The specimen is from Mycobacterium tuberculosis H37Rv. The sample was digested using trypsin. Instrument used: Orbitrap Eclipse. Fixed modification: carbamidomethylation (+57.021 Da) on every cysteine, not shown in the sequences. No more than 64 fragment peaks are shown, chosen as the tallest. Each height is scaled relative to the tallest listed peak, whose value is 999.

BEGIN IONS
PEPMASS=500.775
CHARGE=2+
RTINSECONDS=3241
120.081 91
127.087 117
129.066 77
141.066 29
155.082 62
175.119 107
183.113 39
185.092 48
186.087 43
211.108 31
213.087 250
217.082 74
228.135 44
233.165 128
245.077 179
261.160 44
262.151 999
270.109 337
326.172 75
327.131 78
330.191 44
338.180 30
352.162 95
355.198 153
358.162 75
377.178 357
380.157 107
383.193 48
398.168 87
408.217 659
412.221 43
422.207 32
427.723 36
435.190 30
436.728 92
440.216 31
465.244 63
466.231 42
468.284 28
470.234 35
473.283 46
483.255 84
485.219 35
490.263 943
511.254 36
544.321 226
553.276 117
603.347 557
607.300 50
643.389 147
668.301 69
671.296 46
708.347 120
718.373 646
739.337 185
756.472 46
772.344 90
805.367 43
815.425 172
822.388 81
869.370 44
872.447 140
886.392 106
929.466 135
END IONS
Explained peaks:
| m/z | ion |
|---|---|
| 175.119 | y1 |
| 217.082 | a2 |
| 245.077 | b2 |
| 358.162 | b3 |
| 473.283 | y5 |
| 544.321 | y6 |
| 643.389 | y7 |
| 756.472 | y8 |
Peptide call: DELVAAAGVR - 90%
Mods: none; Formula: C42H73N13O15; Share of listed intensity explained: 10%; Protein: Sulfate adenylyltransferase subunit 2 (cysD, P9WIK1); Protein's organism: Mycobacterium tuberculosis; Order not fixed by the main ion series: D1-E2, A6-V9
Probably co-isolated: AGGPDILDSR (2+, m/z 500.76): b2 129.066, b3 186.087, y2 262.151, y3 377.178, b5 398.168, y4 490.263, b6 511.254, y5 603.347, y6 718.373, y7 815.425, y8 872.447, y9 929.466